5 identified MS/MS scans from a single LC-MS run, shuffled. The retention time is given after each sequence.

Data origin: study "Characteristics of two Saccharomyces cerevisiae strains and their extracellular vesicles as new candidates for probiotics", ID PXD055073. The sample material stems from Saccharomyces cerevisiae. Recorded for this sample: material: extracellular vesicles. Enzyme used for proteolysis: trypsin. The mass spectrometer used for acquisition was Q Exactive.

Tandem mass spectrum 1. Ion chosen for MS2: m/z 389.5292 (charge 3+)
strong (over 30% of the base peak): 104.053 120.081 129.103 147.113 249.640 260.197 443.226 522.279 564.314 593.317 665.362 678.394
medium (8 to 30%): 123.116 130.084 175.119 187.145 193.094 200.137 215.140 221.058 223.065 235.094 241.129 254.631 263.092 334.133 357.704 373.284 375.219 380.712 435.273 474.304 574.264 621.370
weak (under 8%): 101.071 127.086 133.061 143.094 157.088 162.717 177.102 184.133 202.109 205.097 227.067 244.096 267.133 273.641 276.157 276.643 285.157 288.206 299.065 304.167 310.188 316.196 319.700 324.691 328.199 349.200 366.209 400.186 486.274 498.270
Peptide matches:
#1 AKQDMAC(mmts)LLK, 0.99
Ion assignments: 129.103 [y(1)-H2O], 147.113 [y(1)], 522.279 [y(4)], 443.226 [b(4)], 260.197 [y(2)], 593.317 [y(5)], 104.053 [imm. M], 574.264 [b(5)], 373.284 [y(3)], 187.145 [y(3)^2], 310.188 [b(3)-H2O], 101.071 [imm. Q], 328.199 [b(3)]
Eluted at 26.7 min

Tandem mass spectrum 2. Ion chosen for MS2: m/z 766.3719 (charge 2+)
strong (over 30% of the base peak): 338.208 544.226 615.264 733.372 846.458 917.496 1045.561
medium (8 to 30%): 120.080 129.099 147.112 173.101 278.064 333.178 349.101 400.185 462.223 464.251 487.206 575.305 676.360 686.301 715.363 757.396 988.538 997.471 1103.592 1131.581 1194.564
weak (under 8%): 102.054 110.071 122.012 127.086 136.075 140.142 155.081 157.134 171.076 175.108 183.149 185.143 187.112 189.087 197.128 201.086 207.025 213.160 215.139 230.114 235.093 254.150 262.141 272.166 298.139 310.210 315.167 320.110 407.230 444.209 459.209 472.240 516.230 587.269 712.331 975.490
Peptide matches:
#1 (pyro)-QLLC(mmts)GAAIGTIEADK, 0.90
Ion assignments: 733.372 [y(7)], 544.226 [b(5)], 917.496 [y(9)], 846.458 [y(8)], 615.264 [b(6)], 338.208 [b(3)], 1045.561 [y(11)], 462.223 [y(4)], 487.206 [b(4)], 988.538 [y(10)], 1194.564 [y(12)], 676.360 [y(6)], 333.178 [y(3)], 686.301 [b(7)], 575.305 [y(5)], 278.064 [internal C(mmts)GA], 715.363 [y(7)-H2O], 147.112 [y(1)], 349.101 [internal C(mmts)GAA], 587.269 [a(6)], 207.025 [internal C(mmts)G], 516.230 [a(5)], 310.210 [a(3)], 262.141 [y(2)], 320.110 [internal LC(mmts)G], 444.209 [y(4)-H2O], 102.054 [imm. E], 459.209 [a(4)], 215.139 [internal TI], 315.167 [y(3)-H2O], 197.128 [a(2)], 201.086 [internal EA]
Eluted at 85.4 min

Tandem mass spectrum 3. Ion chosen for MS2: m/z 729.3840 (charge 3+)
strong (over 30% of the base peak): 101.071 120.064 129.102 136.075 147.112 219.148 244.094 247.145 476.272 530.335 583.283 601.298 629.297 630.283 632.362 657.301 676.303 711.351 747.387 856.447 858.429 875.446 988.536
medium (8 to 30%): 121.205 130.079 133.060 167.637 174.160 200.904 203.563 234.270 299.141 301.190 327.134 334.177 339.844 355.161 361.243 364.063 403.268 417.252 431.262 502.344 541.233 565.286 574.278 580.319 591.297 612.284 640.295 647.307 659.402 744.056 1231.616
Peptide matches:
#1 VFLGIYYVDQIQDGVDTIK, 0.99
Ion assignments: 747.387 [y(7)], 875.446 [y(8)], 858.429 [y(8)-NH3], 219.148 [a(2)], 136.075 [imm. Y], 632.362 [y(6)], 247.145 [b(2)], 476.272 [y(4)], 988.536 [y(9)], 129.102 [y(1)-H2O], 244.094 [internal DQ], 856.447 [b(7)], 147.112 [y(1)], 101.071 [imm. Q], 530.335 [b(5)], 299.141 [internal YY-CO], 541.233 [internal YYVD], 1231.616 [y(11)], 327.134 [internal YY], 334.177 [internal GIY], 417.252 [b(4)], 361.243 [y(3)]
Eluted at 79.4 min

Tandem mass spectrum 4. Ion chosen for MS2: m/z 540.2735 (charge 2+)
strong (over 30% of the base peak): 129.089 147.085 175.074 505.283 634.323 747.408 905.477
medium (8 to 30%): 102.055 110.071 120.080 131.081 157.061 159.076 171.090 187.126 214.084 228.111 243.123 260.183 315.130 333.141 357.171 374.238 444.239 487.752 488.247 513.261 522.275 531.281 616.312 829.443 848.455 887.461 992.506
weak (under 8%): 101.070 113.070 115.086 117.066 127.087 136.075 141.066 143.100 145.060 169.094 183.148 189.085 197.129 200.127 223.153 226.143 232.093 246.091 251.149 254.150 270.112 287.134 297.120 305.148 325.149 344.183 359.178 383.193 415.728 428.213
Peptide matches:
#1 SSGTLEMNLK, 0.99
Ion assignments: 905.477 [y(8)], 634.323 [y(5)], 747.408 [y(6)], 175.074 [b(2)], 505.283 [y(4)], 848.455 [y(7)], 214.084 [b(3)-H2O], 444.239 [y(8)-H2O^2], 102.055 [imm. E], 374.238 [y(3)], 887.461 [y(8)-H2O], 157.061 [b(2)-H2O], 616.312 [y(5)-H2O], 315.130 [b(4)-H2O], 333.141 [b(4)], 131.081 [internal GT-CO], 992.506 [y(9)], 487.752 [y(9)-H2O^2], 159.076 [internal GT], 232.093 [b(3)], 246.091 [internal MN], 428.213 [b(5)-H2O], 359.178 [internal MNL], 145.060 [internal SG], 415.728 [y(7)-H2O^2], 141.066 [internal GT-H2O], 305.148 [a(4)], 344.183 [internal TLE], 117.066 [internal SG-CO]
Eluted at 22.5 min

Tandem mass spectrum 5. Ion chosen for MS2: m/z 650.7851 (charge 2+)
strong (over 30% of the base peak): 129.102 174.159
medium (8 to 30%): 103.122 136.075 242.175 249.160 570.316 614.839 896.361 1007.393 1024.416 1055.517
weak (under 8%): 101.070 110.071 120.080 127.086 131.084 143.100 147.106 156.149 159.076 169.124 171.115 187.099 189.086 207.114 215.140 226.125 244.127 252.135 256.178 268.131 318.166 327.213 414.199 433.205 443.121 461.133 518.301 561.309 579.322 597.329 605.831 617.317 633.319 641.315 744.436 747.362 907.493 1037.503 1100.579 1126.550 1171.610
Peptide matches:
#1 YLQC(mmts)NSLDGNK, 0.99
Ion assignments: 129.102 [y(1)-H2O], 136.075 [imm. Y], 249.160 [a(2)], 896.361 [y(8)], 1007.393 [y(9)-NH3], 1024.416 [y(9)], 633.319 [y(6)], 101.070 [imm. Q], 747.362 [y(7)], 433.205 [y(4)], 244.127 [y(2)-NH3]
Eluted at 29.1 min